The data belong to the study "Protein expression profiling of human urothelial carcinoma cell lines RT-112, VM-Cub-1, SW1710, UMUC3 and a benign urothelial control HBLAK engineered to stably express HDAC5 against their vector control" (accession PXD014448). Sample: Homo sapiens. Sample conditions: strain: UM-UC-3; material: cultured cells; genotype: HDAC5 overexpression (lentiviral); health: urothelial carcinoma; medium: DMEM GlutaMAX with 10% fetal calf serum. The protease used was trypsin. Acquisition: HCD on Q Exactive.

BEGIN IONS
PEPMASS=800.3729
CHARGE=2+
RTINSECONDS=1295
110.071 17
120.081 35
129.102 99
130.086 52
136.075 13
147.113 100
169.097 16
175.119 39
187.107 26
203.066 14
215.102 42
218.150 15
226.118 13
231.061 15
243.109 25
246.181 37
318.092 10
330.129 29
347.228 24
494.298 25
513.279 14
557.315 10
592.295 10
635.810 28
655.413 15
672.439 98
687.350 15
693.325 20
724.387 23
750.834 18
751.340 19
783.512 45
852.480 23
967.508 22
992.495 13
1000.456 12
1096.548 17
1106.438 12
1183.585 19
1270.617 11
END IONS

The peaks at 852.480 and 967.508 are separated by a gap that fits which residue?
For a gap of 115.028, the match is aspartate (D), with residue mass 115.027.

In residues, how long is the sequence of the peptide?
Its length is 14 residues.

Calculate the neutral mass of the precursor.
In daltons, 1598.731, from (m/z − 1.00728) × 2.

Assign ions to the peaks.
120.081: F immonium, 129.102: y1-H2O, 130.086: y1-NH3, 147.113: y1, 187.107: a2, 203.066: internal DS, 215.102: b2, 231.061: internal DD, 246.181: y2, 318.092: internal DDS, 330.129: b3, 347.228: y3, 494.298: y4, 592.295: y10++, 635.810: y11++, 693.325: y12++, 724.387: y6, 750.834: y13++, 751.340: y13++ iso1, 852.480: y7, 967.508: y8, 1096.548: y9, 1106.438: b10, 1183.585: y10, 1270.617: y11

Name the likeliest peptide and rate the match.
VDDSSEDKTEFTVK
Estimated confidence: 0.99

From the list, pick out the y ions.
y1, y2, y3, y4, y6, y7, y8, y9, y10, y11, y12 and y13.

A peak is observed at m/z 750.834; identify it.
m/z: 750.834 | Ion: y13++ | Description: the last 13 residues (DDSSEDKTEFTVK), charge 2+